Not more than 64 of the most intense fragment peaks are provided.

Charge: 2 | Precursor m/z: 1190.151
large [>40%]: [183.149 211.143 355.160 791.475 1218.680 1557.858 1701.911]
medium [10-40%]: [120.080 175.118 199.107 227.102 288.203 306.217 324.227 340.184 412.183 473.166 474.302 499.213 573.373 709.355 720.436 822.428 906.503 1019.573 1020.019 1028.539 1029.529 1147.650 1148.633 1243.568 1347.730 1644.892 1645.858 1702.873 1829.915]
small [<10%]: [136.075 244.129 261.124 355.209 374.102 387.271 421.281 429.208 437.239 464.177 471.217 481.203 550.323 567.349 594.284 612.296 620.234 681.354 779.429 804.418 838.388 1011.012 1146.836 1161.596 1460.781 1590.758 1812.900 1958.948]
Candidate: LPLPEQGSPLEAQLDAFVSVLR (confidence 0.99)
Modifications: none | Molecular formula: C108H175N27O33 | Theoretical neutral mass: 2378.2846 Da | Explained intensity: 73% | Source protein: Paladin (PALD1, Q9ULE6) | Residues: 269-290 | Precursor neutral mass: 2378.287 Da | Order not fixed by the main ion series: L1-P2, P9-L10, Q13-L14
Peak labels:
175.118	y1
288.203	y2
387.271	y3
474.302	y4
573.373	y5
720.436	y6
791.475	y7
906.503	y8
1147.650	y10
1218.680	y11
1347.730	y12
1557.858	y14
779.429	y14(2+)
1644.892	y15
1701.911	y16
1028.539	y19(2+)
211.143	b2
324.227	b3
421.281	b4
550.323	b5
822.428	b8
1020.019	y19-NH3(2+)
306.217	b3-H2O
804.418	b8-H2O
183.149	a2
199.107	PE-CO internal
227.102	PE internal
340.184	LPE internal
355.160	PEQ internal
412.183	PEQG internal
437.239	PLPE internal
499.213	PEQGS internal
120.080	Imm-F

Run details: Origin (species): Homo sapiens. Conditions of this sample: clinical group: histologically normal; time: adult; material: B cells; extract: basic reversed-phase peptide fractionation; method: basic reversed-phase fractionation, LTQ Orbitrap Elite; fraction: 08. Peptides were generated by digestion with trypsin. Tandem mass spectra were obtained by HCD.